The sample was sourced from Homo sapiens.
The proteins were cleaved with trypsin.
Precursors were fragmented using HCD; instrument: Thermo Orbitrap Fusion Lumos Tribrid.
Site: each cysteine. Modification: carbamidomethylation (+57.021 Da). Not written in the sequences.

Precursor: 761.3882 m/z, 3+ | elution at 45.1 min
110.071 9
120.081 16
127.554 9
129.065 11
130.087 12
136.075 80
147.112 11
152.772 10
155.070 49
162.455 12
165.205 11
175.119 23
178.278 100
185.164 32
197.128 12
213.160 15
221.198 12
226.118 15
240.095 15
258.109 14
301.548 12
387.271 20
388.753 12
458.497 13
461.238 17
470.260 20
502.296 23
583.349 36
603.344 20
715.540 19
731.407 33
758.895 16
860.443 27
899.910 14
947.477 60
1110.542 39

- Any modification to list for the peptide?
  No modifications to list.

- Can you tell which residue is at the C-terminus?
  Arginine, R.

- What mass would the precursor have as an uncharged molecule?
  2281.143 Da [(m/z − 1.00728) × 3].

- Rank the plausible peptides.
  IVEQIPTYVEYSEQTDVLR (prob. 0.99)

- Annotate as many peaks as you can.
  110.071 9 unknown
120.081 16 unknown
127.554 9 unknown
129.065 11 unknown
130.087 12 unknown
136.075 80 imm(Y)
147.112 11 unknown
152.772 10 unknown
155.070 49 unknown
162.455 12 unknown
165.205 11 unknown
175.119 23 y1
178.278 100 unknown
185.164 32 a2
197.128 12 unknown
213.160 15 b2
221.198 12 unknown
226.118 15 unknown
240.095 15 unknown
258.109 14 internal EQ
301.548 12 unknown
387.271 20 y3
388.753 12 unknown
458.497 13 unknown
461.238 17 internal PTYV
470.260 20 b4
502.296 23 y4
583.349 36 b5
603.344 20 y5
715.540 19 unknown
731.407 33 y6
758.895 16 unknown
860.443 27 y7
899.910 14 unknown
947.477 60 y8
1110.542 39 y9

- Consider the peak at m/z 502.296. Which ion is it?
  You are looking at y4 at m/z 502.296, which corresponds to the last 4 residues (DVLR), charge 1+.

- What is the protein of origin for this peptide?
  Phospholipase B-like 1 (PLBD1, Q6P4A8), residues 376 to 394.

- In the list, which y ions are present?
  y1, y3, y4, y5, y6, y7, y8 and y9.

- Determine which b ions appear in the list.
  b2, b4 and b5.